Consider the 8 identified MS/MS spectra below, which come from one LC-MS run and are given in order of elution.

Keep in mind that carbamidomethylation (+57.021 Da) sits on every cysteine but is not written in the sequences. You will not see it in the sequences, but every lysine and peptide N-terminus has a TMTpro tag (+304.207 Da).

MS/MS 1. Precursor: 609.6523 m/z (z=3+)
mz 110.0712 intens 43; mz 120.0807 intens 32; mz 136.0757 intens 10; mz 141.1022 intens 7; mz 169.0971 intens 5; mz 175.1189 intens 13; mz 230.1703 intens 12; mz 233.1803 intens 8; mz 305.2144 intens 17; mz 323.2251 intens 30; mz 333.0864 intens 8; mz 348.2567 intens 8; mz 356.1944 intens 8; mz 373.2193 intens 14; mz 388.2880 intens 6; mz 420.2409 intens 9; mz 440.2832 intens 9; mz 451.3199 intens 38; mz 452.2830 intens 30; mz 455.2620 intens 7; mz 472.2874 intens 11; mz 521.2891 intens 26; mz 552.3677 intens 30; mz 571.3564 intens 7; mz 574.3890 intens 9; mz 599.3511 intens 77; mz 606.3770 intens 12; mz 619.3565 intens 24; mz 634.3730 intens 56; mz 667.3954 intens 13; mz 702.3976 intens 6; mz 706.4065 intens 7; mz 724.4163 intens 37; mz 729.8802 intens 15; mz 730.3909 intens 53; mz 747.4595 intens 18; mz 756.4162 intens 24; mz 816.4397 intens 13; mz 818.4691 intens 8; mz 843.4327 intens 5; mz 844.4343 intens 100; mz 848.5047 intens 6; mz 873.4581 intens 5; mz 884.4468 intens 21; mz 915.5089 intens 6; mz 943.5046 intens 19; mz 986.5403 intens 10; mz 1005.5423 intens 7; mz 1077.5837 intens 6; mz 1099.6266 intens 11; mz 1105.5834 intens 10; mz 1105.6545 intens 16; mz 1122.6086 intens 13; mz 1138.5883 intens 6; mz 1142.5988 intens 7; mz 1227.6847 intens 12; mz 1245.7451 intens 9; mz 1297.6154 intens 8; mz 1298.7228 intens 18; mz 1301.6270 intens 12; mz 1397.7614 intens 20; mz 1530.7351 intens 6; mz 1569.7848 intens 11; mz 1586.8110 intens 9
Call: FFMNVCGDTK (high, 99%)
Modified residues: only the fixed ones
Peak labels: 120.0807 is imm. F | 305.2144 is whole tag | 333.0864 is int(CGD) | 451.3199 is y1 | 452.2830 is b1 | 552.3677 is y2 | 571.3564 is a2 | 599.3511 is b2 | 667.3954 is y3 | 702.3976 is a3 | 706.4065 is y4-H2O | 724.4163 is y4 | 730.3909 is b3 | 816.4397 is a4 | 844.4343 is b4 | 884.4468 is y5 | 915.5089 is a5 | 943.5046 is b5

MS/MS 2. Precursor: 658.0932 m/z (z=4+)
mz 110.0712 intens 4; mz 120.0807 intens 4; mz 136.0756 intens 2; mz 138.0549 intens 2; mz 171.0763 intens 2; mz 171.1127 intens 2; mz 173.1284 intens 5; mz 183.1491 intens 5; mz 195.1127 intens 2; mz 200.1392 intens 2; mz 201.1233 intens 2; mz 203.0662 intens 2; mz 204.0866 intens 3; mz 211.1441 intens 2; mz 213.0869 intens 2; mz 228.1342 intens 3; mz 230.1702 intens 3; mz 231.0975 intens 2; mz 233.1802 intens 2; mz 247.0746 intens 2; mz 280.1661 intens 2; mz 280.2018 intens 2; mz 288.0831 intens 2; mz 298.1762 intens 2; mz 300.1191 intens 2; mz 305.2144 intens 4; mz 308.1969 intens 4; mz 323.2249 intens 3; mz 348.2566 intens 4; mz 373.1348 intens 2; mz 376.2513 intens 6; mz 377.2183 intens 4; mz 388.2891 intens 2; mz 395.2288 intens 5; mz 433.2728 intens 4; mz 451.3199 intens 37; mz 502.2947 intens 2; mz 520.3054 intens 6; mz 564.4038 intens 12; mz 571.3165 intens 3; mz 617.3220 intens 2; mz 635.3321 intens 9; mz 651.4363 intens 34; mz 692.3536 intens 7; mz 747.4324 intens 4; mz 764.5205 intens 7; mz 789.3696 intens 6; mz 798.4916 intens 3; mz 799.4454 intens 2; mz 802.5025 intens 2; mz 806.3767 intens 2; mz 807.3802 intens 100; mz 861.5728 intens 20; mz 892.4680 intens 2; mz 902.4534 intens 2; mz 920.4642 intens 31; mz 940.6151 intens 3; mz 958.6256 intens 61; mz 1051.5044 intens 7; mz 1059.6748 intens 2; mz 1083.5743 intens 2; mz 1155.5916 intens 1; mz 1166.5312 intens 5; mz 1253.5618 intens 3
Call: AGSDGDIMDSSTETPPISIK (high, 99%)
Modified residues: only the fixed ones
Peak labels: 173.1284 is int(IS-CO) | 183.1491 is int(PI-CO) | 195.1127 is int(PP) | 201.1233 is int(IS) | 203.0662 is int(SD) | 211.1441 is int(PI) | 213.0869 is int(TE-H2O) | 231.0975 is int(TE) | 247.0746 is int(MD) | 280.1661 is int(PIS-H2O) | 288.0831 is int(DGD) | 298.1762 is int(PIS) | 305.2144 is whole tag | 308.1969 is int(PPI) | 348.2566 is a1 | 376.2513 is b1 | 395.2288 is int(PPIS) | 433.2728 is b2 | 451.3199 is y1 | 502.2947 is b3-H2O | 520.3054 is b3 | 564.4038 is y2 | 617.3220 is b4-H2O | 635.3321 is b4 | 651.4363 is y3 | 692.3536 is b5 | 764.5205 is y4 | 789.3696 is b6-H2O | 807.3802 is b6 | 861.5728 is y5 | 892.4680 is a7 | 902.4534 is b7-H2O | 920.4642 is b7 | 940.6151 is y6-H2O | 958.6256 is y6 | 1051.5044 is b8 | 1059.6748 is y7 | 1166.5312 is b9 | 1253.5618 is b10

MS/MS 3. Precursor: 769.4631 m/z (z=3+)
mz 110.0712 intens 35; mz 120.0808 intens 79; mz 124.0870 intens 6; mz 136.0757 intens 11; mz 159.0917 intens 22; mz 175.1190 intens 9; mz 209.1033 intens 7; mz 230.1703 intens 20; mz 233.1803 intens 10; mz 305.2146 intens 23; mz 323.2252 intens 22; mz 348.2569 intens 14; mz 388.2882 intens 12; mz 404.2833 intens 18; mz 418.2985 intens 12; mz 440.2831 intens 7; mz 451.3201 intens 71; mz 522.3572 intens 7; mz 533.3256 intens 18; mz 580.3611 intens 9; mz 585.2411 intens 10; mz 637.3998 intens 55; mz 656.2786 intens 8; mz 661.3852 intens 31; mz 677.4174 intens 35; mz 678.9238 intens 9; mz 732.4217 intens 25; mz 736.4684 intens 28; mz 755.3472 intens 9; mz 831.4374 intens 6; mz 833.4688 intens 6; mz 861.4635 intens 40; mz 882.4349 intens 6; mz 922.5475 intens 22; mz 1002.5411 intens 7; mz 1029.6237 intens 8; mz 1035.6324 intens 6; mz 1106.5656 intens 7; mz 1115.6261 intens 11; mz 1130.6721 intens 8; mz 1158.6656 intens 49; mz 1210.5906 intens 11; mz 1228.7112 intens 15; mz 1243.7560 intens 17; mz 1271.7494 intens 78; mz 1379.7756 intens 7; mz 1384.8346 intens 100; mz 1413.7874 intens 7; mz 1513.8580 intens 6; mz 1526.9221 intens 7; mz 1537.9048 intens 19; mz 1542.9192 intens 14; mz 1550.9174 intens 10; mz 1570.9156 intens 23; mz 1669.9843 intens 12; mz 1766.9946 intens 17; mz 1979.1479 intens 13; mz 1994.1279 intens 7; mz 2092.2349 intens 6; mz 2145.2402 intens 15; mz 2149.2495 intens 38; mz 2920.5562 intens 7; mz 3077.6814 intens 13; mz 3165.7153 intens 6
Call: KYEELLWVWK (high, 99%)
Modified residues: only the fixed ones
Peak labels: 136.0757 is imm. Y | 159.0917 is imm. W | 305.2146 is whole tag | 451.3201 is y1 | 637.3998 is y2 | 736.4684 is y3 | 922.5475 is y4 | 1029.6237 is b3 | 1035.6324 is y5 | 1130.6721 is a4 | 1158.6656 is b4 | 1243.7560 is a5 | 1271.7494 is b5 | 1384.8346 is b6 | 1542.9192 is a7 | 1570.9156 is b7 | 1669.9843 is b8

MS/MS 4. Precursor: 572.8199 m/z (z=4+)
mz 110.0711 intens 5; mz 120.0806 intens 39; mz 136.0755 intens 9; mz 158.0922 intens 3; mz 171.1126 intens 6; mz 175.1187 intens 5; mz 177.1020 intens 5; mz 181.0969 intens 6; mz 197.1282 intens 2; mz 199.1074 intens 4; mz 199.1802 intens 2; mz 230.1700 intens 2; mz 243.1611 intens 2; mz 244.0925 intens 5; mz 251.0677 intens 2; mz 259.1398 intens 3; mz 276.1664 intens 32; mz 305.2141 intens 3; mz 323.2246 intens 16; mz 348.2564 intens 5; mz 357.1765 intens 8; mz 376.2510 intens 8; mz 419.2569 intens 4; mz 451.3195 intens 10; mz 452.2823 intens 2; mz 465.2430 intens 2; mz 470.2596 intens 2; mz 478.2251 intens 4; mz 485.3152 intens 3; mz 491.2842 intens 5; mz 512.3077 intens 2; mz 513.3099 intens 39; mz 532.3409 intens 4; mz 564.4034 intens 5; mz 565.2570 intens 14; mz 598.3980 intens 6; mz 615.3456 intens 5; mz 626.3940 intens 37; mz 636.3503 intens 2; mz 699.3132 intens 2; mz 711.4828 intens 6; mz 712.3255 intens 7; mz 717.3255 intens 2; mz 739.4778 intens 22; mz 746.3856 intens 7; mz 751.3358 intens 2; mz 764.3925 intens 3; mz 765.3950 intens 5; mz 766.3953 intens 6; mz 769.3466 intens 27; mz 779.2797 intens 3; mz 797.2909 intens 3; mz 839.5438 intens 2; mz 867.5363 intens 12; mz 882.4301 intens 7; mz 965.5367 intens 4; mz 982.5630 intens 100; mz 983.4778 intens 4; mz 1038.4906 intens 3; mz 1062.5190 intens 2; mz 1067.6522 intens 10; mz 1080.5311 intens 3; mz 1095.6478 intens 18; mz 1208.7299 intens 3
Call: AHLIQDLLPTLGFSSDTR (high, 99%)
Modified residues: only the fixed ones
Peak labels: 110.0711 is imm. H | 120.0806 is imm. F | 158.0922 is y1-NH3 | 171.1126 is int(LG) | 175.1187 is y1 | 181.0969 is int(PT-H2O) | 199.1074 is int(PT) | 244.0925 is int(QD) | 259.1398 is y2-NH3 | 276.1664 is y2 | 305.2141 is whole tag | 348.2564 is a1 | 357.1765 is int(IQD) | 376.2510 is b1 | 470.2596 is int(LIQD) | 478.2251 is y4 | 485.3152 is a2 | 513.3099 is b2 | 565.2570 is y5 | 598.3980 is a3 | 626.3940 is b3 | 711.4828 is a4 | 712.3255 is y6 | 739.4778 is b4 | 751.3358 is y7-H2O | 766.3953 is y14-H2O^2 | 769.3466 is y7 | 839.5438 is a5 | 867.5363 is b5 | 882.4301 is y8 | 965.5367 is b6-NH3 | 982.5630 is b6 | 983.4778 is y9 | 1062.5190 is y10-H2O | 1067.6522 is a7 | 1080.5311 is y10 | 1095.6478 is b7 | 1208.7299 is b8

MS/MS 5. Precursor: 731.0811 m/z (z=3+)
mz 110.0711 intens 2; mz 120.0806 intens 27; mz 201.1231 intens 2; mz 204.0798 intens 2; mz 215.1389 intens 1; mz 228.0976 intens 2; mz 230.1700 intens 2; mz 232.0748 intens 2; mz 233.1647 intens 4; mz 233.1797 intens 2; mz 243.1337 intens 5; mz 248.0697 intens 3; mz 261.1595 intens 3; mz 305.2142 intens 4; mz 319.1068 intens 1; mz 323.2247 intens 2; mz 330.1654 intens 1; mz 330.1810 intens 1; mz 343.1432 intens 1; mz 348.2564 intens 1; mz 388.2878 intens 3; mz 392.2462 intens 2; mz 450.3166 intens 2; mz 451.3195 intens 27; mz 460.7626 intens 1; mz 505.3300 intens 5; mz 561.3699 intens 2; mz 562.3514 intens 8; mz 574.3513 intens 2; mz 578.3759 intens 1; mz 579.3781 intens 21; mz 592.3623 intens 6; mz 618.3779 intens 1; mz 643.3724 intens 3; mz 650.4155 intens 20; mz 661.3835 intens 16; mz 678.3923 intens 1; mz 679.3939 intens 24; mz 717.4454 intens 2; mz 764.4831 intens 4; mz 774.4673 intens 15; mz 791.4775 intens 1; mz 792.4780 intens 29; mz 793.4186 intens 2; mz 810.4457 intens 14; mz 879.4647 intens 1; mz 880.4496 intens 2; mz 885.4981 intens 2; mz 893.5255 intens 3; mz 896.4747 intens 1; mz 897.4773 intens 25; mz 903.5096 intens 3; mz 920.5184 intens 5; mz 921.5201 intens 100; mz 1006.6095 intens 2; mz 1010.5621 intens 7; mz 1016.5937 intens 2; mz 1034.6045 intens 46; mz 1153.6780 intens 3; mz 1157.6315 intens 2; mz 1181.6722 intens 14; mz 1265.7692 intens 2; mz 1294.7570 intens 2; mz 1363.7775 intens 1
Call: SLSSLELFLSCAQK (high, 99%)
Modified residues: only the fixed ones
Peak labels: 120.0806 is imm. F | 201.1231 is int(LS) | 204.0798 is int(CA-CO) | 215.1389 is int(LE-CO) | 232.0748 is int(CA) | 233.1647 is int(LF-CO) | 243.1337 is int(LE) | 248.0697 is int(SC) | 261.1595 is int(LF) | 305.2142 is whole tag | 319.1068 is int(SCA) | 330.1654 is int(SLE) | 392.2462 is b1 | 451.3195 is y1 | 505.3300 is b2 | 561.3699 is y2-H2O | 562.3514 is y2-NH3 | 574.3513 is b3-H2O | 579.3781 is y2 | 592.3623 is b3 | 650.4155 is y3 | 661.3835 is b4-H2O | 679.3939 is b4 | 764.4831 is a5 | 774.4673 is b5-H2O | 792.4780 is b5 | 793.4186 is y4-NH3 | 810.4457 is y4 | 879.4647 is y5-H2O | 880.4496 is y5-NH3 | 893.5255 is a6 | 897.4773 is y5 | 903.5096 is b6-H2O | 921.5201 is b6 | 1006.6095 is a7 | 1010.5621 is y6 | 1016.5937 is b7-H2O | 1034.6045 is b7 | 1153.6780 is a8 | 1157.6315 is y7 | 1181.6722 is b8 | 1294.7570 is b9 | 1363.7775 is b10-H2O

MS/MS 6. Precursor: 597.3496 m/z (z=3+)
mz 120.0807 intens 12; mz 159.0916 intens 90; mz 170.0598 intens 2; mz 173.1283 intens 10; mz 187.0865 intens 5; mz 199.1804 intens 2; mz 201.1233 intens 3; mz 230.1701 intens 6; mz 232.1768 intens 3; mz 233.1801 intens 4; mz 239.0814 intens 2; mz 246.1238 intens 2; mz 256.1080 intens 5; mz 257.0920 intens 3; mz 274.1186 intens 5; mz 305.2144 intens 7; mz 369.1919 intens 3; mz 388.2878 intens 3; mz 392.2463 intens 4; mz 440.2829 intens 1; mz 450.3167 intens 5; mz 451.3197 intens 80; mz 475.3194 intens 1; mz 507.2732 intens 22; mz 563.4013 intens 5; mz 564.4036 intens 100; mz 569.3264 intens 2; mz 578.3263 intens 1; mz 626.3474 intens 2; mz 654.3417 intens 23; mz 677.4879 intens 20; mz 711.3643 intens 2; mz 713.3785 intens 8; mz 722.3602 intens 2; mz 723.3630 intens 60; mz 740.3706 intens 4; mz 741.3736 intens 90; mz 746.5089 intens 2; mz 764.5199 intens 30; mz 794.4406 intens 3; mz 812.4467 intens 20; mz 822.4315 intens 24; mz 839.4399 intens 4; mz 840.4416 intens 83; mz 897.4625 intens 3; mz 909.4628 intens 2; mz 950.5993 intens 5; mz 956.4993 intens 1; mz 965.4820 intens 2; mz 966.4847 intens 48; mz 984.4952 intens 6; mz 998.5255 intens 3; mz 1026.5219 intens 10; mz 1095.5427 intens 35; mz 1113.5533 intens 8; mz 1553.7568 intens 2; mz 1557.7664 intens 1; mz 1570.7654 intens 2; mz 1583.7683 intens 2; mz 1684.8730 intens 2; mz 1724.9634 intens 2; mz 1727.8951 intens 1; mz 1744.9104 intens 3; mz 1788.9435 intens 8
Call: SDFSVWSILK (high, 99%)
Modified residues: only the fixed ones
Peak labels: 120.0807 is imm. F | 159.0916 is imm. W | 173.1283 is int(SI-CO) | 201.1233 is int(SI) | 246.1238 is int(WS-CO) | 256.1080 is int(WS-H2O) | 274.1186 is int(WS) | 305.2144 is whole tag | 392.2463 is b1 | 451.3197 is y1 | 507.2732 is b2 | 564.4036 is y2 | 626.3474 is a3 | 654.3417 is b3 | 677.4879 is y3 | 713.3785 is a4 | 723.3630 is b4-H2O | 741.3736 is b4 | 746.5089 is y4-H2O | 764.5199 is y4 | 812.4467 is a5 | 822.4315 is b5-H2O | 840.4416 is b5 | 950.5993 is y5 | 998.5255 is a6 | 1026.5219 is b6 | 1095.5427 is b7-H2O | 1113.5533 is b7

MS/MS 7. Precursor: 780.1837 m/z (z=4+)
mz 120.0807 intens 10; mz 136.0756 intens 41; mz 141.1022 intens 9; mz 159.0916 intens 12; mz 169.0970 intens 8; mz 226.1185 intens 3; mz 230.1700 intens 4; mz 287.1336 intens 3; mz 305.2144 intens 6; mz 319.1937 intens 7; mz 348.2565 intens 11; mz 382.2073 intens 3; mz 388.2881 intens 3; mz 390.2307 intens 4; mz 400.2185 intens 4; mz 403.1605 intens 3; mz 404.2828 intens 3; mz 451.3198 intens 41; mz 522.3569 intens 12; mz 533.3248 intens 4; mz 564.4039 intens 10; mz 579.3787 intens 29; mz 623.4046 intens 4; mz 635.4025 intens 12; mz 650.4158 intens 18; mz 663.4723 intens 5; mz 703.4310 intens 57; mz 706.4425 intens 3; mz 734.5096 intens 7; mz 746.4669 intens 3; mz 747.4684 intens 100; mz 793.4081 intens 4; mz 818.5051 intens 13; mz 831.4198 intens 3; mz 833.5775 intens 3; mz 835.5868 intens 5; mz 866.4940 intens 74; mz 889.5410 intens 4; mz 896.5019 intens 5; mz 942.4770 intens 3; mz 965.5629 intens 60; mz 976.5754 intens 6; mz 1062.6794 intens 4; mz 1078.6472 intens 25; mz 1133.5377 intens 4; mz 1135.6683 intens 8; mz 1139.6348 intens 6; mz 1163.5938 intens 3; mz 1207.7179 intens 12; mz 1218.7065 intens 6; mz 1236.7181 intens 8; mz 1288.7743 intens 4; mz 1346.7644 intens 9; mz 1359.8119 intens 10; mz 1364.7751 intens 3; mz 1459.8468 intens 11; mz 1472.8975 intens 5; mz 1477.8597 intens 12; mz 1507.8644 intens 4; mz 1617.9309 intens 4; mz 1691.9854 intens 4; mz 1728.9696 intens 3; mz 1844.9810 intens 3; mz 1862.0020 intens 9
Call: VEAVYVLGTQLWTDVYSAAPAGAK (high, 99%)
Modified residues: only the fixed ones
Peak labels: 136.0756 is imm. Y | 141.1022 is int(AP-CO) | 159.0916 is imm. W | 169.0970 is int(AP) | 226.1185 is int(PAG) | 287.1336 is int(GTQ) | 305.2144 is whole tag | 400.2185 is int(LGTQ) | 403.1605 is int(WTD) | 404.2828 is b1 | 451.3198 is y1 | 522.3569 is y2 | 533.3248 is b2 | 579.3787 is y3 | 650.4158 is y4 | 703.4310 is b4 | 747.4684 is y5 | 818.5051 is y6 | 866.4940 is b5 | 889.5410 is y7 | 965.5629 is b6 | 976.5754 is y8 | 1078.6472 is b7 | 1135.6683 is b8 | 1139.6348 is y9 | 1218.7065 is b9-H2O | 1236.7181 is b9 | 1346.7644 is b10-H2O | 1364.7751 is b10 | 1459.8468 is b11-H2O | 1477.8597 is b11 | 1862.0020 is b14-H2O

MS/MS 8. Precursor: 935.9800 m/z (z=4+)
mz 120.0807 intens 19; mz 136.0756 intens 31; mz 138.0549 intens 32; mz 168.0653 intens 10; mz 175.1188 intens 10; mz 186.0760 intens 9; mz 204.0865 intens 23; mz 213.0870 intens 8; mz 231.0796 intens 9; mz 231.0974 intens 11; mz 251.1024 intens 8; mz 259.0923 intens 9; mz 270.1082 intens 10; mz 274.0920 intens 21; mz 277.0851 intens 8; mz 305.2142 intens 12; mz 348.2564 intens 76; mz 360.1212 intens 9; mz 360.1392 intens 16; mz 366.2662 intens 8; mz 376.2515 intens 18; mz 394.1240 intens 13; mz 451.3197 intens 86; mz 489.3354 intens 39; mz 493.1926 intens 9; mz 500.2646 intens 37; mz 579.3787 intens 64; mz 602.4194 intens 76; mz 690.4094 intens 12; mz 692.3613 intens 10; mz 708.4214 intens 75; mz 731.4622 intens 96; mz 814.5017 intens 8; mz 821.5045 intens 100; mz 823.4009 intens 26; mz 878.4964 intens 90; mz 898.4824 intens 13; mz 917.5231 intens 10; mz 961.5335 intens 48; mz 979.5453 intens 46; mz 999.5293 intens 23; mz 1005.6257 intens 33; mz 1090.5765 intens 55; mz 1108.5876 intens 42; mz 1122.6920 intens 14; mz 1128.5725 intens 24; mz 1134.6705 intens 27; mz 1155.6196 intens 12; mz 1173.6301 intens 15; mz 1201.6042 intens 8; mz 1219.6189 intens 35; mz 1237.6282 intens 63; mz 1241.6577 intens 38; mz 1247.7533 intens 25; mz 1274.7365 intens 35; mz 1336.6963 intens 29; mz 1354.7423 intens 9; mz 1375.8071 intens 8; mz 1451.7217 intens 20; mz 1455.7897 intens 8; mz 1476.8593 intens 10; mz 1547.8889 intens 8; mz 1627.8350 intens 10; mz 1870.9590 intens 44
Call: ALLEM(+15.99)TEEVDYDVDSYATQLEAILEQK (high, 99%)
Modified residues: oxidation on M5
Peak labels: 136.0756 is imm. Y | 213.0870 is int(TE-H2O) | 231.0974 is int(TE) | 251.1024 is int(SY) | 259.0923 is int(EE) | 277.0851 is int(EM(+15.99)) | 305.2142 is whole tag | 348.2564 is a1 | 360.1392 is int(TEE) | 376.2515 is b1 | 394.1240 is int(DYD) | 451.3197 is y1 | 489.3354 is b2 | 493.1926 is int(VDYD) | 579.3787 is y2 | 602.4194 is b3 | 690.4094 is y3-H2O | 708.4214 is y3 | 731.4622 is b4 | 814.5017 is b5-CH4SO | 821.5045 is y4 | 878.4964 is b5 | 961.5335 is b6-H2O | 979.5453 is b6 | 1005.6257 is y6 | 1090.5765 is b7-H2O | 1108.5876 is b7 | 1134.6705 is y7 | 1173.6301 is b8-CH4SO | 1219.6189 is b8-H2O | 1237.6282 is b8 | 1247.7533 is y8 | 1336.6963 is b9 | 1375.8071 is y9 | 1451.7217 is b10 | 1476.8593 is y10 | 1547.8889 is y11 | 1870.9590 is precursor^2

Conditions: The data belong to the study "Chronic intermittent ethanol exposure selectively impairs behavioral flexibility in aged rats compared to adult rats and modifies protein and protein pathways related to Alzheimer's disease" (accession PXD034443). organism=Rattus norvegicus. Digestion protease: trypsin. The instrument in this experiment was Q Exactive HF.